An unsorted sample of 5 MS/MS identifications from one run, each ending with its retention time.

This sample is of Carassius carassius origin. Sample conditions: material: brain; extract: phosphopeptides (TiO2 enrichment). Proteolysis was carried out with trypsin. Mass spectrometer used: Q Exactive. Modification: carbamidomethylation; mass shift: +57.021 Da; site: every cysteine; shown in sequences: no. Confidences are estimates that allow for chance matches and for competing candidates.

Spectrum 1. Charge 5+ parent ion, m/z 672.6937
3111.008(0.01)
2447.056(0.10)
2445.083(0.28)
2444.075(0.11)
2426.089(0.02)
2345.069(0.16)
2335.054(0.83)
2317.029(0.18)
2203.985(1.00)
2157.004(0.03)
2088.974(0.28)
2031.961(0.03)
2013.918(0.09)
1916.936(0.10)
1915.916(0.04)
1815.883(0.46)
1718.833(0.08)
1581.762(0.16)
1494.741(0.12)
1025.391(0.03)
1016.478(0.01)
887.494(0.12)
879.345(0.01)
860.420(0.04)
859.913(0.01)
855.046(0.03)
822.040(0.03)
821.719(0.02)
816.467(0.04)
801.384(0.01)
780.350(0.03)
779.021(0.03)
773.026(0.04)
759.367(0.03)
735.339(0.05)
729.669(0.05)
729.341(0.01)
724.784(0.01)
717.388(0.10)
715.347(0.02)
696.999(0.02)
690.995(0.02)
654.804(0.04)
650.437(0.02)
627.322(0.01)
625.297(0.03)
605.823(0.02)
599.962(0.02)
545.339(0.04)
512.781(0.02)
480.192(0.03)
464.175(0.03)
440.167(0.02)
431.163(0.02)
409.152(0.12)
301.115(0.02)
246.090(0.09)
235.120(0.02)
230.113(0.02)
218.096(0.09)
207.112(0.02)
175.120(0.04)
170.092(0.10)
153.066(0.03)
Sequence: NMYAGGDSTQMN(+0.98)GDTPHSGGQGGGGHAVGDELKR (prob. 0.90)
Explained peaks:
3111.008(0.01) ?
2447.056(0.10) ?
2445.083(0.28) y25-18
2444.075(0.11) ?
2426.089(0.02) ?
2345.069(0.16) ?
2335.054(0.83) y24
2317.029(0.18) y24-18
2203.985(1.00) y23
2157.004(0.03) ?
2088.974(0.28) y22
2031.961(0.03) y21
2013.918(0.09) y21-18
1916.936(0.10) y20
1915.916(0.04) ?
1815.883(0.46) y19
1718.833(0.08) y18
1581.762(0.16) y17
1494.741(0.12) y16
1025.391(0.03) b10
1016.478(0.01) y21^2+
887.494(0.12) y8
879.345(0.01) ?
860.420(0.04) ?
859.913(0.01) y18^2+
855.046(0.03) ?
822.040(0.03) ?
821.719(0.02) y25^3+
816.467(0.04) y7
801.384(0.01) ?
780.350(0.03) ?
779.021(0.03) y24^3+
773.026(0.04) ?
759.367(0.03) ?
735.339(0.05) y23^3+
729.669(0.05) ?
729.341(0.01) ?
724.784(0.01) ?
717.388(0.10) y6
715.347(0.02) ?
696.999(0.02) y22^3+
690.995(0.02) ?
654.804(0.04) ?
650.437(0.02) ?
627.322(0.01) ?
625.297(0.03) ?
605.823(0.02) ?
599.962(0.02) ?
545.339(0.04) y4
512.781(0.02) y9^2+
480.192(0.03) b4
464.175(0.03) ?
440.167(0.02) ?
431.163(0.02) ?
409.152(0.12) b3
301.115(0.02) int AGGD
246.090(0.09) b2
235.120(0.02) int PH
230.113(0.02) int TQ
218.096(0.09) a2
207.112(0.02) ?
175.120(0.04) y1
170.092(0.10) ?
153.066(0.03) ?
Retention time: 33.8 min

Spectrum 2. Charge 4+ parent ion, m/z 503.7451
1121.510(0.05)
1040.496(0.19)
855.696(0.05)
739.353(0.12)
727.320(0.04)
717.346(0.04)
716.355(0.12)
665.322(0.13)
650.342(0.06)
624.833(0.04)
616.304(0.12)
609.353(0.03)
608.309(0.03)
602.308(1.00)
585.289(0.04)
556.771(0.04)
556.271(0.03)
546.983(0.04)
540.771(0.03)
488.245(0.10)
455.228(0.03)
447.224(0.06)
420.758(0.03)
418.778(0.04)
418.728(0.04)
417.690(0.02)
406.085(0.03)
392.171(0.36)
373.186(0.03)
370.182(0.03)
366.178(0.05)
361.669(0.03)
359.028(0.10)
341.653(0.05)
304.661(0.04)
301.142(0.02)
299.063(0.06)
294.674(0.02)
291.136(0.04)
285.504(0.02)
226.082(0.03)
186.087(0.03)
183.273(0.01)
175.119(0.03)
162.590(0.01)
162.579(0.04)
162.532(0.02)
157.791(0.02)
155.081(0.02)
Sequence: KDHINMPGFAGQNPLCGR (prob. 0.99)
Explained peaks:
1121.510(0.05) ?
1040.496(0.19) b9
855.696(0.05) ?
739.353(0.12) b6
727.320(0.04) ?
717.346(0.04) ?
716.355(0.12) y6
665.322(0.13) ?
650.342(0.06) ?
624.833(0.04) ?
616.304(0.12) ?
609.353(0.03) ?
608.309(0.03) b5
602.308(1.00) y5
585.289(0.04) ?
556.771(0.04) ?
556.271(0.03) b10^2+
546.983(0.04) ?
540.771(0.03) ?
488.245(0.10) ?
455.228(0.03) ?
447.224(0.06) ?
420.758(0.03) ?
418.778(0.04) ?
418.728(0.04) ?
417.690(0.02) ?
406.085(0.03) ?
392.171(0.36) y3
373.186(0.03) int PGFA
370.182(0.03) b6^2+
366.178(0.05) int DHI
361.669(0.03) b6-17^2+
359.028(0.10) ?
341.653(0.05) ?
304.661(0.04) b5^2+
301.142(0.02) ?
299.063(0.06) ?
294.674(0.02) ?
291.136(0.04) ?
285.504(0.02) ?
226.082(0.03) ?
186.087(0.03) int GQ
183.273(0.01) ?
175.119(0.03) y1
162.590(0.01) ?
162.579(0.04) ?
162.532(0.02) ?
157.791(0.02) ?
155.081(0.02) int PG
Retention time: 67.4 min

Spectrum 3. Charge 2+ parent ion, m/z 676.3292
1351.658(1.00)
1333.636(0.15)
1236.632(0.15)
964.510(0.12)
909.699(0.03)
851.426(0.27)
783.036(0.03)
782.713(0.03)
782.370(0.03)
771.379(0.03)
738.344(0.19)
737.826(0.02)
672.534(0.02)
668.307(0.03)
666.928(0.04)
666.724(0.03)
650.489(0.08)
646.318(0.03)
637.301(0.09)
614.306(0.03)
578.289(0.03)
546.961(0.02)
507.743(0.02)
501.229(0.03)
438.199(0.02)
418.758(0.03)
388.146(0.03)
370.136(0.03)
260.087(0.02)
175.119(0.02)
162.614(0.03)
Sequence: N(+0.98)GSQILTSCKDK (prob. 0.98)
Explained peaks:
1351.658(1.00) precursor
1333.636(0.15) ?
1236.632(0.15) y11
964.510(0.12) y8
909.699(0.03) ?
851.426(0.27) y7
783.036(0.03) ?
782.713(0.03) ?
782.370(0.03) ?
771.379(0.03) ?
738.344(0.19) y6
737.826(0.02) ?
672.534(0.02) ?
668.307(0.03) ?
666.928(0.04) ?
666.724(0.03) ?
650.489(0.08) ?
646.318(0.03) ?
637.301(0.09) y5
614.306(0.03) b6
578.289(0.03) ?
546.961(0.02) ?
507.743(0.02) ?
501.229(0.03) b5
438.199(0.02) ?
418.758(0.03) ?
388.146(0.03) b4
370.136(0.03) b4-18
260.087(0.02) b3
175.119(0.02) ?
162.614(0.03) ?
Retention time: 24.3 min

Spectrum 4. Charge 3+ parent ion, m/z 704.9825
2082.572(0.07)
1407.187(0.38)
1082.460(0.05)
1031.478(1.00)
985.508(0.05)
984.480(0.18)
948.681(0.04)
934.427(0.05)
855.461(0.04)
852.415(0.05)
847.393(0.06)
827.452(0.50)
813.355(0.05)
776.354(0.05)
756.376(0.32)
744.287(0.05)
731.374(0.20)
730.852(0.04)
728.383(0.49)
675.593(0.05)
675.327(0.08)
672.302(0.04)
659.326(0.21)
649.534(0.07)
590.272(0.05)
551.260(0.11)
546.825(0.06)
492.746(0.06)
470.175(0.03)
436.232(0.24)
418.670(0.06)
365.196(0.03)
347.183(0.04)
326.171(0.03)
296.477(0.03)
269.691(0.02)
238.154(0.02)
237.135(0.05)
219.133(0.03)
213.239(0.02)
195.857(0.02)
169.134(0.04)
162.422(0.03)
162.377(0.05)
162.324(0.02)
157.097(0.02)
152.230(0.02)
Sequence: HVQAPGS(+79.97)PVEPSATGHFDSL (prob. 0.99)
Explained peaks:
2082.572(0.07) ?
1407.187(0.38) ?
1082.460(0.05) b10
1031.478(1.00) y10
985.508(0.05) ?
984.480(0.18) b10-98
948.681(0.04) ?
934.427(0.05) y9
855.461(0.04) b9-98
852.415(0.05) ?
847.393(0.06) y8
827.452(0.50) ?
813.355(0.05) ?
776.354(0.05) y7
756.376(0.32) b8-98
744.287(0.05) ?
731.374(0.20) ?
730.852(0.04) ?
728.383(0.49) ?
675.593(0.05) ?
675.327(0.08) ?
672.302(0.04) ?
659.326(0.21) b7-98
649.534(0.07) ?
590.272(0.05) b11^2+
551.260(0.11) int PSATGH
546.825(0.06) ?
492.746(0.06) b10-98^2+
470.175(0.03) ?
436.232(0.24) b4
418.670(0.06) b8-18^2+
365.196(0.03) b3
347.183(0.04) b3-18
326.171(0.03) int PVE
296.477(0.03) ?
269.691(0.02) ?
238.154(0.02) ?
237.135(0.05) b2
219.133(0.03) y2
213.239(0.02) ?
195.857(0.02) ?
169.134(0.04) ?
162.422(0.03) ?
162.377(0.05) ?
162.324(0.02) ?
157.097(0.02) ?
152.230(0.02) ?
Retention time: 78.2 min

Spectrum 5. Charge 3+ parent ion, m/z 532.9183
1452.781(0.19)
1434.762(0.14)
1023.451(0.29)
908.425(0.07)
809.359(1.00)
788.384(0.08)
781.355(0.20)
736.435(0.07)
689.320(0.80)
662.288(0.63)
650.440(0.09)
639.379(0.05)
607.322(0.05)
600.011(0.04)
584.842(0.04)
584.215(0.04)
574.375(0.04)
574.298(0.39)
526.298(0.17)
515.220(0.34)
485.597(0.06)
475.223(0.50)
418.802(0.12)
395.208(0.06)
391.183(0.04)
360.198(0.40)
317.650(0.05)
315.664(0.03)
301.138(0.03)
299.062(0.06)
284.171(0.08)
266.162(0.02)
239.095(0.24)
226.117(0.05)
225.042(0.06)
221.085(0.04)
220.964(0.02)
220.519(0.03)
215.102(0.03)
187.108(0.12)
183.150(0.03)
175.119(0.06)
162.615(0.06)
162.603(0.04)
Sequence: NREDFFVDVN(+0.98)GQR (prob. 0.99)
Explained peaks:
1452.781(0.19) ?
1434.762(0.14) ?
1023.451(0.29) b8
908.425(0.07) b7
809.359(1.00) b6
788.384(0.08) y7
781.355(0.20) ?
736.435(0.07) ?
689.320(0.80) y6
662.288(0.63) b5
650.440(0.09) ?
639.379(0.05) ?
607.322(0.05) ?
600.011(0.04) ?
584.842(0.04) ?
584.215(0.04) ?
574.375(0.04) ?
574.298(0.39) y5
526.298(0.17) ?
515.220(0.34) b4
485.597(0.06) ?
475.223(0.50) y4
418.802(0.12) ?
395.208(0.06) ?
391.183(0.04) ?
360.198(0.40) y3
317.650(0.05) ?
315.664(0.03) ?
301.138(0.03) ?
299.062(0.06) ?
284.171(0.08) ?
266.162(0.02) ?
239.095(0.24) ?
226.117(0.05) ?
225.042(0.06) ?
221.085(0.04) ?
220.964(0.02) ?
220.519(0.03) ?
215.102(0.03) int VD
187.108(0.12) int VD-28
183.150(0.03) ?
175.119(0.06) y1
162.615(0.06) ?
162.603(0.04) ?
Retention time: 66.2 min